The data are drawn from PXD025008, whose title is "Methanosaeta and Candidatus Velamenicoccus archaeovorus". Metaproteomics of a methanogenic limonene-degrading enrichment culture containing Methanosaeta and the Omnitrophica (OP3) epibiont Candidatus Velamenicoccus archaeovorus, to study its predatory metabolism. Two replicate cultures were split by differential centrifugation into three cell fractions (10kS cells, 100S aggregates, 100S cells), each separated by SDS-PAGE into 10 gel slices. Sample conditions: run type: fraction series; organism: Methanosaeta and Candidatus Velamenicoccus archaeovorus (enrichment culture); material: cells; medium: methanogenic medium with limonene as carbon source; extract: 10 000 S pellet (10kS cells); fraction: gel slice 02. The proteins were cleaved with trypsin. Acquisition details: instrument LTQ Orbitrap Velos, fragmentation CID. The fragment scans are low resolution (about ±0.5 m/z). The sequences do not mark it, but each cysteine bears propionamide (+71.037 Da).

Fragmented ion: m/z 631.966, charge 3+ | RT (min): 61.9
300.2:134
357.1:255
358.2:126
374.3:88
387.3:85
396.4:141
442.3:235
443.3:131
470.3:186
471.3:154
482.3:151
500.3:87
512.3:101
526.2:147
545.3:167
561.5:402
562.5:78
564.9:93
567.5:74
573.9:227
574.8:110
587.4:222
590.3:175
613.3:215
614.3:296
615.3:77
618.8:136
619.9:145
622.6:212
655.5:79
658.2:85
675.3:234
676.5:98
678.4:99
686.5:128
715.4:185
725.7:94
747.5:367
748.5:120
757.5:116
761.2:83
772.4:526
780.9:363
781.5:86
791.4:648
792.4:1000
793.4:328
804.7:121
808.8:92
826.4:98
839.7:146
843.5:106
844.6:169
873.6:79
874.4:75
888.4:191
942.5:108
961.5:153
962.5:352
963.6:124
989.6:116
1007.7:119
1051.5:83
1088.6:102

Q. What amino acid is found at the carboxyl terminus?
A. K, that is, lysine.

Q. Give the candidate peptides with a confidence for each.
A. HFMEDLDYAGGIPAVMK
Probability correct: 99%

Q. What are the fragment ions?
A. y8 (772.4), y11++ (561.5), b12++ or y13++ (675.3), b7 (888.4), y7 (715.4), b10++ (590.3), y5 (545.3), b8++ (526.2), b11++ (618.8), y9 (843.5), b8 (1051.5)

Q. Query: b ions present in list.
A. b7, b8, b10 and b11.

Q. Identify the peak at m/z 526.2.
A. m/z 526.2 represents b8++, namely the first 8 residues (HFMEDLDY), charge 2+.

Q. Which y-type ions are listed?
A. y5, y7, y8, y9 and y11.